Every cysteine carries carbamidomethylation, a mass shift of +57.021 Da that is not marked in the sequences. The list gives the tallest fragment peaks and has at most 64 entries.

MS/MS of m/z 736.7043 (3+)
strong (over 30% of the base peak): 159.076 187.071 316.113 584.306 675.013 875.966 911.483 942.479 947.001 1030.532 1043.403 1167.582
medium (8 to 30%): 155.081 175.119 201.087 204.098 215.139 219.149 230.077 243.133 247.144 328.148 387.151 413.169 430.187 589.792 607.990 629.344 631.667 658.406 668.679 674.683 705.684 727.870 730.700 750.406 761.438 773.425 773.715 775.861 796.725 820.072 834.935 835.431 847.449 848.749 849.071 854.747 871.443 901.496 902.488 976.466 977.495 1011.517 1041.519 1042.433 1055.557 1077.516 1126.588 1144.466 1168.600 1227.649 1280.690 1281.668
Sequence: GEEAAGGDKLIHEQDLAWLR 0.99
Modifications: none; Elemental formula: C96H150N28O32; Calculated mass: 2207.0971 Da; Mass error: -2.7 ppm; Intensity explained: 59%; Cleavages seen: 13 of 19; Protein match: 2'-deoxynucleoside 5'-phosphate N-hydrolase 1 (Dnph1, G3HYT5); Protein positions: 55-74; Protein's organism: Cricetulus griseus
Fragment annotation: y1 = 175.119; y5 = 658.406; y6 = 773.425; y7 = 901.496; y8 = 1030.532; y9 = 1167.582; y9++ = 584.306; y10 = 1280.690; y12++ = 761.438; y14++ = 847.449; y15++ = 875.966; y16++ = 911.483; y17++ = 947.001; y17+++ = 631.667; y18++ = 1011.517; y18+++ = 674.683; b2 = 187.071; b3 = 316.113; b4 = 387.151; b11 = 1041.519; b12++ = 589.792; b15++ = 775.861; y16-H2O++ = 902.488; a2 = 159.076; precursor-H2O+++ = 730.700; internal EA = 201.087; internal GGD = 230.077; y18+++ isotope = 675.013
Looks chimeric with: VFTAIANQPWAQK (2+, m/z 737.39): b2 = 247.144; y5 = 629.344; y7 = 871.443; y8 = 942.479; y9 = 1055.557; y11 = 1227.649

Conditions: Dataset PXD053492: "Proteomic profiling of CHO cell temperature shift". The sample derives from Cricetulus griseus. Sample details: strain: CHO-K1 (monoclonal antibody producing); material: cells; medium: SFM-II; treatment: temperature shift to 31 °C. Enzymatic digestion was performed using trypsin. Setup: Orbitrap Eclipse, HCD.